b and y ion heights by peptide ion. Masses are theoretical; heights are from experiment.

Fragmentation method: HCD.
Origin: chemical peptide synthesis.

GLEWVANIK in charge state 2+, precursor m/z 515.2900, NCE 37
147.113 210 y1
171.113 819 b2
260.197 260 y2
272.676 20 y5(2+)
300.155 120 b3
374.240 350 y3
445.277 999 y4
486.235 70 b4
544.345 659 y5
585.303 20 b5
730.425 330 y6
859.467 150 y7

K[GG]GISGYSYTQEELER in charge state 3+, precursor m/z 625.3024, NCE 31
175.119 210 y1
300.167 60 b2
304.162 180 y2
402.198 50 y6(2+)
404.203 70 b7(2+)
413.251 170 b3
417.246 280 y3
452.722 100 y7(2+)
500.283 110 b4
536.259 100 b9(2+)
546.288 470 y4
557.304 130 b5
600.288 80 b10(2+)
675.331 999 y5
720.367 440 b6
803.389 879 y6
807.400 599 b7
904.437 969 y7
970.463 340 b8
1067.500 150 y8
1071.510 60 b9
1154.532 80 y9

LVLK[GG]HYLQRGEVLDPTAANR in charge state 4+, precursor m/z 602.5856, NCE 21
213.160 50 b2
216.122 20 y4(2+)
266.646 10 y5(2+)
289.162 30 y2
315.172 759 y6(2+)
360.199 140 y3
372.685 90 y7(2+)
431.236 330 y4
517.632 30 b12(3+)
532.284 150 y5
555.327 30 b8(2+)
593.669 589 b14(3+)
626.019 60 b15(3+)
629.337 300 y6
659.702 90 b16(3+)
683.381 10 b17(3+)
694.699 20 y17(3+)
726.410 60 b11(2+)
732.394 140 y18(3+)
744.363 60 y7
765.417 30 y19(3+)
775.944 170 b12(2+)
832.486 170 b13(2+)
889.999 999 b14(2+)
938.526 20 b15(2+)
989.049 30 b16(2+)

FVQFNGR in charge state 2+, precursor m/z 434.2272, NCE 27
175.119 20 y1
232.140 30 y2
247.144 150 b2
311.159 40 y5(2+)
346.183 70 y3
360.693 20 y6(2+)
375.203 40 b3
493.252 370 y4
621.310 999 y5
720.379 100 y6

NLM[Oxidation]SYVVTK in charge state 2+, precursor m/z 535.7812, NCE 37
147.113 440 y1
228.134 310 b2
248.160 999 y2
347.229 799 y3
375.170 140 b3
422.218 10 y7(2+)
446.297 360 y4
462.202 10 b4
478.760 10 y8(2+)
609.361 200 y5
696.393 589 y6
724.333 10 b6
843.428 230 y7

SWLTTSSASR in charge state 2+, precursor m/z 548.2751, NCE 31
175.119 50 y1
274.119 909 b2
333.188 30 y3
387.203 90 b3
420.220 100 y4
488.250 40 b4
507.252 200 y5
608.300 330 y6
709.348 949 y7
822.432 999 y8

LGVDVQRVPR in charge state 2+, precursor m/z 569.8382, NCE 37
171.113 150 b2
175.119 270 y1
270.181 50 b3
272.172 280 y2
328.204 50 y5(2+)
371.240 150 y3
377.738 999 y6(2+)
384.722 10 b7(2+)
385.208 170 b4
435.251 80 y7(2+)
484.277 30 b5
484.785 50 y8(2+)
513.296 180 y9(2+)
527.341 20 y4
655.400 40 y5
768.436 160 b7
867.505 80 b8
869.495 40 y7

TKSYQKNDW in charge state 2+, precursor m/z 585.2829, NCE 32
205.097 210 y1
230.150 799 b2
317.182 170 b3
320.124 170 y2
483.238 270 b8(2+)
534.759 230 y8(2+)
562.262 500 y4
690.321 260 y5
850.442 90 b7
853.384 210 y6
940.416 999 y7
965.469 220 b8